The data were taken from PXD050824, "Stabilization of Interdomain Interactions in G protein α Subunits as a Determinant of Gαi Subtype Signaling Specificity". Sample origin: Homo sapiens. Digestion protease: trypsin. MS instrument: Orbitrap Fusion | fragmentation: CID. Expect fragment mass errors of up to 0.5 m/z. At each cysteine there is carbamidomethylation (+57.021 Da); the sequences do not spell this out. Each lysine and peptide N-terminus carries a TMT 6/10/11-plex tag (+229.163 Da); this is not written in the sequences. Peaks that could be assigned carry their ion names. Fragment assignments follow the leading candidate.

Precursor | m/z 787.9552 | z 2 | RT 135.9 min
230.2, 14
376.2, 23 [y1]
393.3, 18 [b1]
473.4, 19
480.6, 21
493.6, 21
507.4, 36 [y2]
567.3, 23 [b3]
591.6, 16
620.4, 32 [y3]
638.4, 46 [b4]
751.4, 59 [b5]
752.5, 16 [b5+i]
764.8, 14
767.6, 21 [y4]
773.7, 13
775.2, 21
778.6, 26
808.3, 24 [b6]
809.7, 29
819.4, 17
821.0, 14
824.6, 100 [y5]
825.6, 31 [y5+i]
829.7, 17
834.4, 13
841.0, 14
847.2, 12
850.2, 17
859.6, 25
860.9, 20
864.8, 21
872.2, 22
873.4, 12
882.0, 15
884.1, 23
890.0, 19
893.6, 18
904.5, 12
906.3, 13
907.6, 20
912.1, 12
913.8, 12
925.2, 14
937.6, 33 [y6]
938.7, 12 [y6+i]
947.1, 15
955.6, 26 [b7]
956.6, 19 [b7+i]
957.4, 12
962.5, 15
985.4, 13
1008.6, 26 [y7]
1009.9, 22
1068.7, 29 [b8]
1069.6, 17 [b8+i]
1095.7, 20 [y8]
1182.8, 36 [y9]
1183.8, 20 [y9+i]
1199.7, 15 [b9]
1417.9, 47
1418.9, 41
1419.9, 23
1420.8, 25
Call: YSSAIGFLMK
Match confidence: 99%
Molecular formula: C68[13C]8H121N13[15N]2O18S
Precursor mass error: +0.9 ppm
Explained intensity: 47%
Bonds covered: 9 of 9
Protein: Cell surface hyaluronidase CEMIP2 (CEMIP2, Q9UHN6)
Organism: Homo sapiens
Neutral mass: 1573.896 Da